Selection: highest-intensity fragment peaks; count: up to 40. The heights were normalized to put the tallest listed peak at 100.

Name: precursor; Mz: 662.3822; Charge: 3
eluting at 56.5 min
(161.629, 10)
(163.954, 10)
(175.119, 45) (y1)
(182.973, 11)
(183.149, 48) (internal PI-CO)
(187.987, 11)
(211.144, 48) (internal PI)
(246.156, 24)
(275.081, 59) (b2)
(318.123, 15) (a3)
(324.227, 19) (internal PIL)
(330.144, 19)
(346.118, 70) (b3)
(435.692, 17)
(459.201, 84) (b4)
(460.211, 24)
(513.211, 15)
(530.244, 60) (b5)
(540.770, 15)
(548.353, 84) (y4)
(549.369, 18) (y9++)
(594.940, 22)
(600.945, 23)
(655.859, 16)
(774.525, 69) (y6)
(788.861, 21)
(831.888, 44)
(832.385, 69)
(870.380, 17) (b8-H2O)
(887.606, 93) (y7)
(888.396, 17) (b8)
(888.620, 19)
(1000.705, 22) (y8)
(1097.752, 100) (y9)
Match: (cam)-C(cam)GAIAEQTPILLLFLLR (confidence 0.75)
Measured neutral mass: 1984.125 Da

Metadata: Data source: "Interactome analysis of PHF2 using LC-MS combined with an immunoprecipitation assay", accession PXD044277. Organism: Homo sapiens. Experimental condition: strain: HepG2; material: cells; genotype: overexpression of Flag/SBP-tagged PHF2; extract: streptavidin affinity pull-down; treatment: bait: Flag/SBP-PHF2. Enzymatic digestion was performed using trypsin. MS/MS on Q Exactive, fragmentation by HCD.